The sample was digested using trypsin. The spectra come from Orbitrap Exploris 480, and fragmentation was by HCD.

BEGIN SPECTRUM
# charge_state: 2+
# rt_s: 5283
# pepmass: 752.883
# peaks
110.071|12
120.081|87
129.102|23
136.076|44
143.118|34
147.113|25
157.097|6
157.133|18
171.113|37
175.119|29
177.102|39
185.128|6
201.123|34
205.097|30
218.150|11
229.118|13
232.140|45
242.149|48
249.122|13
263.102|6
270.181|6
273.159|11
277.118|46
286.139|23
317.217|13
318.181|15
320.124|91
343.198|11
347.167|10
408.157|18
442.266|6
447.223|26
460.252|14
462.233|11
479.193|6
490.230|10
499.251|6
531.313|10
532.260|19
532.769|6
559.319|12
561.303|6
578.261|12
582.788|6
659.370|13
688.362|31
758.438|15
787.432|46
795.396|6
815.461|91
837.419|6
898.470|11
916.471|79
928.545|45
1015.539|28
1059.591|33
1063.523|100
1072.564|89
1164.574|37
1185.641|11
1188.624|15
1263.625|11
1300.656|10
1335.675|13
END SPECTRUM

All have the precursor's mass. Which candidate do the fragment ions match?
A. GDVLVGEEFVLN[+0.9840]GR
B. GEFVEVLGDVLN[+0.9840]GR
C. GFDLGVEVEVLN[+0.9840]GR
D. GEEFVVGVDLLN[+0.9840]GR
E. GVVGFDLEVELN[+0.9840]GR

C fits best. The matched b and y ions number 5 for A, 6 for B, 14 for C, 6 for D and 7 for E.

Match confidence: 99%
Fragment matches: 120.081 (imm F) | 129.102 (internal GV-CO) | 143.118 (internal LG-CO) | 157.097 (internal GV) | 171.113 (internal LG) | 175.119 (y(1)) | 177.102 (a(2)) | 201.123 (internal DL-CO) | 205.097 (b(2)) | 229.118 (internal DL) | 232.140 (y(2)) | 263.102 (internal FD) | 270.181 (internal LGV) | 286.139 (internal DLG) | 320.124 (b(3)) | 347.167 (y(3)) | 460.252 (y(4)) | 462.233 (a(5)) | 490.230 (b(5)) | 559.319 (y(5)) | 688.362 (y(6)) | 787.432 (y(7)) | 898.470 (y(8)-H2O) | 916.471 (y(8)) | 1015.539 (y(9)) | 1072.564 (y(10)) | 1185.641 (y(11))